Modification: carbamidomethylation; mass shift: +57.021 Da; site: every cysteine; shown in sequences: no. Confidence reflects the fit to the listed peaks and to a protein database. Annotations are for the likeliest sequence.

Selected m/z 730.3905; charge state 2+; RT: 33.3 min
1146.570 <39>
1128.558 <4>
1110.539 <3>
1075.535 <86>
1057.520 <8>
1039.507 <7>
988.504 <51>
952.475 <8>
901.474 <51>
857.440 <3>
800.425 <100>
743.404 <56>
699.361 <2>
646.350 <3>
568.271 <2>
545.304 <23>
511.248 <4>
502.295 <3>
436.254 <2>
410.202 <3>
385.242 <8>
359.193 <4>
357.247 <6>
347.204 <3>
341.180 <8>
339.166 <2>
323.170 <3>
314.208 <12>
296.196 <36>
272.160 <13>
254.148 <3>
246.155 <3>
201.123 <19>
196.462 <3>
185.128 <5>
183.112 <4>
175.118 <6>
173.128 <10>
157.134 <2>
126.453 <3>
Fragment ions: [(175.118, "y1+"), (246.155, "y2+"), (347.204, "y3+"), (545.304, "y5+"), (646.350, "y6+"), (743.404, "y7+"), (800.425, "y8+"), (901.474, "y9+"), (988.504, "y10+"), (1075.535, "y11+"), (1146.570, "y12+"), (201.123, "b2+"), (314.208, "b3+"), (385.242, "b4+"), (1057.520, "y11-H2O+"), (1128.558, "y12-H2O+"), (183.112, "b2-H2O+"), (296.196, "b3-H2O+"), (699.361, "b8-H2O+"), (173.128, "a2+"), (357.247, "a4+"), (157.134, "int LA-CO"), (185.128, "int LA"), (254.148, "int SLA-H2O"), (272.160, "int SLA"), (359.193, "int SLAS")]
Assignment: LSLASSTGPTPTTAR, 0.99
Mods: none | Molecular formula: C61H106N18O23 | Precursor mass error: -0.9 ppm | Matched intensity: 91% | Bond coverage: 12 of 14 | Source protein: Uncharacterized protein (SMACR_03465, A0A8S8ZXP4) | Residues: 255-269 | Protein's organism: Sordaria macrospora | Stretches of unproven order: L1-S2, P11-T12

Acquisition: The analysed material came from Sordaria macrospora. Sample conditions: strain: R19027 (wild type); genotype: wild type; genome: PRJNA391581; material: mycelium; time: 7 days; medium: BMM liquid medium; method: trypsin digestion, pH 8. Cleaved with trypsin.